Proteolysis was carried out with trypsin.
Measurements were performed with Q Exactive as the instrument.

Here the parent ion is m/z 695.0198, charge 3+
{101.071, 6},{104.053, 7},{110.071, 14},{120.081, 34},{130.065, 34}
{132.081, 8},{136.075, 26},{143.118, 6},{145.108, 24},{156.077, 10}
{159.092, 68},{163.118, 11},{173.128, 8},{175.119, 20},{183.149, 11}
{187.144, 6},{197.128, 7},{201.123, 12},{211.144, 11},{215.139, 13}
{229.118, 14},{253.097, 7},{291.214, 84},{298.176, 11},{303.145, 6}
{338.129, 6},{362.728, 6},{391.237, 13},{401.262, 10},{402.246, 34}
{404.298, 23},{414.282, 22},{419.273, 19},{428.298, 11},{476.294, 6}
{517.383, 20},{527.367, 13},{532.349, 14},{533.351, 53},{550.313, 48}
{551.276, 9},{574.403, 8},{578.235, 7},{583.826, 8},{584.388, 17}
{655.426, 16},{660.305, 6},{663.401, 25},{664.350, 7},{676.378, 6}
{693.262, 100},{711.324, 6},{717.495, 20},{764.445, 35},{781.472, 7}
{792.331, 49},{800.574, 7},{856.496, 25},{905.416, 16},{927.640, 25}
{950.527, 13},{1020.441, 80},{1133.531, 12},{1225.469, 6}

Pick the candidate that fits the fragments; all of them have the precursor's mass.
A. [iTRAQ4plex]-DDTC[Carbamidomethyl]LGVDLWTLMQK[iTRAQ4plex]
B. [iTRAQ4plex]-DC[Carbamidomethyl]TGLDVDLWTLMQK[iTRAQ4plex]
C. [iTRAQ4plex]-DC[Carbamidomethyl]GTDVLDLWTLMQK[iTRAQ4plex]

C, sequence [iTRAQ4plex]-DC[Carbamidomethyl]GTDVLDLWTLMQK[iTRAQ4plex]. The b and y ions that match come to 9 for A, 10 for B and 12 for C.

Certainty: confident, 99%
Fragment assignments: Imm-Q 101.071, Imm-M 104.053, cleaved tag 145.108, Imm-W 159.092, int. TL-CO 187.144, int. TL-H2O 197.128, int. LD-CO 201.123, int. TL 215.139, int. LD 229.118, y1 291.214, y2-H2O 401.262, y2-NH3 402.246, y2 419.273, y3 550.313, b4 578.235, y4 663.401, b5 693.262, y5 764.445, b6 792.331, b7 905.416, y6 950.527, b8 1020.441, b9 1133.531